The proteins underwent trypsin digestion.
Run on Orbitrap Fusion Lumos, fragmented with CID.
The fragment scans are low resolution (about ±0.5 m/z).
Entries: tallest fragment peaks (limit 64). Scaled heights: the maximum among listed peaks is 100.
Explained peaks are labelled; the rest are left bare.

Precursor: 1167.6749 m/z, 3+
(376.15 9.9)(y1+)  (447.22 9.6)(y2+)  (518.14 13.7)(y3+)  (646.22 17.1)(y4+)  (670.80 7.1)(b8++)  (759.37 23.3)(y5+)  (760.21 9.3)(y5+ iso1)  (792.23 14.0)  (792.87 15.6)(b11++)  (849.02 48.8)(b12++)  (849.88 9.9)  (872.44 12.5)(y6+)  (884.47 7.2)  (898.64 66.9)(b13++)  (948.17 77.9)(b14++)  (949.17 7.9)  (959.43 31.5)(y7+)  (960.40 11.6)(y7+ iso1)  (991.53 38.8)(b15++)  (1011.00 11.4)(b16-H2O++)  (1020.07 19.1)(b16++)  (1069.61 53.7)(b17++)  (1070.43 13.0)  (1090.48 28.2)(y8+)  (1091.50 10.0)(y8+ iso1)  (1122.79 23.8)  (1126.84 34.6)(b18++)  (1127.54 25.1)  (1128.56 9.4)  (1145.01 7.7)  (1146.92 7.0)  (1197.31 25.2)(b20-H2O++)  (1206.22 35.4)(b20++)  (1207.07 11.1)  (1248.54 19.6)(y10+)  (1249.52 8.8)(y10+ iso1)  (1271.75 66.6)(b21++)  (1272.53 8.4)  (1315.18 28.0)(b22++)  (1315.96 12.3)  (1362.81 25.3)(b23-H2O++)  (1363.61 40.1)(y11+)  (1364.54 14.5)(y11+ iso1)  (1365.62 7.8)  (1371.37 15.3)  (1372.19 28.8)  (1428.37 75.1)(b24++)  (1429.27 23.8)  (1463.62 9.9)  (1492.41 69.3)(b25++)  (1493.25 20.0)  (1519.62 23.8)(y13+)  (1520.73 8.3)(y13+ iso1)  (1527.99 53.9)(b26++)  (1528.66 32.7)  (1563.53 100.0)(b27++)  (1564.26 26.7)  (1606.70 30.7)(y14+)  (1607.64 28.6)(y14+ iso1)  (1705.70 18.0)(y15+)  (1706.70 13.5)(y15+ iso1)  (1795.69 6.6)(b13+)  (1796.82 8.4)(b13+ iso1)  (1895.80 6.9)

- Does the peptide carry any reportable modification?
  The answer is yes: a TMT 6/10/11-plex tag on the N-terminus, a TMT 6/10/11-plex tag on K2 and a TMT 6/10/11-plex tag on K28.

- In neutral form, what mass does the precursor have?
  The calculation (m/z − 1.00728) × 3 returns 3500.003 Da.

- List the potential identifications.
  [TMT6plex]-VK[TMT6plex]AEVQNLGGELVVSGVDSAMSLIQAAK[TMT6plex] - 99%

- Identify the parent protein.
  Catenin alpha-1 (CTNNA1, P35221), residues 796 to 823.